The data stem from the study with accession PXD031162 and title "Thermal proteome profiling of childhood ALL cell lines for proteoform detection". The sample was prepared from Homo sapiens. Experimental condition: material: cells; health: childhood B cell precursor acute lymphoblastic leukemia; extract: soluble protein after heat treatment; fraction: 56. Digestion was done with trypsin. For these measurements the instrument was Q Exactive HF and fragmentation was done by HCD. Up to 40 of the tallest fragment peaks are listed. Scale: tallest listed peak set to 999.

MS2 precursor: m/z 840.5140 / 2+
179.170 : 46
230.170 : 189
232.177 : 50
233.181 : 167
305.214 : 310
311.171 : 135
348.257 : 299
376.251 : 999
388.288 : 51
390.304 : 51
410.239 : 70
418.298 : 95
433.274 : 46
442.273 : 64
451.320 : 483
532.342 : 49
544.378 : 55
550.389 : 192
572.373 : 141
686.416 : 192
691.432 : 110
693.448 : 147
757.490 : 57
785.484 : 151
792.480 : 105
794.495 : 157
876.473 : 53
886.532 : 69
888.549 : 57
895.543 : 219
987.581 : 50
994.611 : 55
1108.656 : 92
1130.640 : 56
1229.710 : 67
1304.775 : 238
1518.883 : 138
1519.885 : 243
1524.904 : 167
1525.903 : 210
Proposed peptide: [TMTpro]-ITIGQAPTE[Methyl]K[TMTpro]
Reliability: 40%
Measured neutral mass: 1679.013 Da
Assignments:
305.214: intact tag
390.304: a1
418.298: b1
451.320: y1
792.480: y4
888.549: b6
1229.710: b9